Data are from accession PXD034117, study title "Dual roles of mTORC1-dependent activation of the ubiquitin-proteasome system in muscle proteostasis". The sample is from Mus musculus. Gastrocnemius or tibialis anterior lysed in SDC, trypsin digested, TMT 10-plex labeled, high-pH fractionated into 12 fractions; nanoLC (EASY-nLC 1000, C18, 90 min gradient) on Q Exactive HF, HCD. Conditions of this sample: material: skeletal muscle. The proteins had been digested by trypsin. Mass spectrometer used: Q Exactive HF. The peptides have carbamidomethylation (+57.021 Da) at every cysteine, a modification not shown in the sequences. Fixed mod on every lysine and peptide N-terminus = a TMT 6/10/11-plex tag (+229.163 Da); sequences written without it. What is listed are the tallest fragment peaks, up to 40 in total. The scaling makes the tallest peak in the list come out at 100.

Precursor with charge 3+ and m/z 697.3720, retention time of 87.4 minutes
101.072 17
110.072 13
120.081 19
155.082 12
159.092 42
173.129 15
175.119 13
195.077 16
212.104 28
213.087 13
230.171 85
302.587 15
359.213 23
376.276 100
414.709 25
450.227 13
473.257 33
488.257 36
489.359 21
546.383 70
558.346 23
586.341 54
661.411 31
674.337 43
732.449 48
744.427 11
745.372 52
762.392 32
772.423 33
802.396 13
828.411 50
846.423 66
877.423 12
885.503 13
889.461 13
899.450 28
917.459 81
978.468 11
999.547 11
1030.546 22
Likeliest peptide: ENLWLNLTDGSILCGR
Conf.: secure, 99%
Also possible: nothing close
Theoretical neutral mass: 2089.0829 Da
Precursor error: +5.4 ppm
Explained intensity: 36%
Bond coverage: 10 of 15
Protein: Ubiquitin carboxyl-terminal hydrolase 5 (Usp5, P56399)
Residues: 206-221
Neutral mass: 2089.094 Da
Residues the ladder does not order: G10-G15
Ion assignments: 159.092 -> immonium W; 175.119 -> y(1); 230.171 -> whole tag; 359.213 -> b(1); 473.257 -> b(2); 558.346 -> a(3); 586.341 -> b(3); 744.427 -> a(4); 745.372 -> y(7)-17; 762.392 -> y(7); 772.423 -> b(4); 877.423 -> y(8); 885.503 -> b(5); 978.468 -> y(9); 999.547 -> b(6)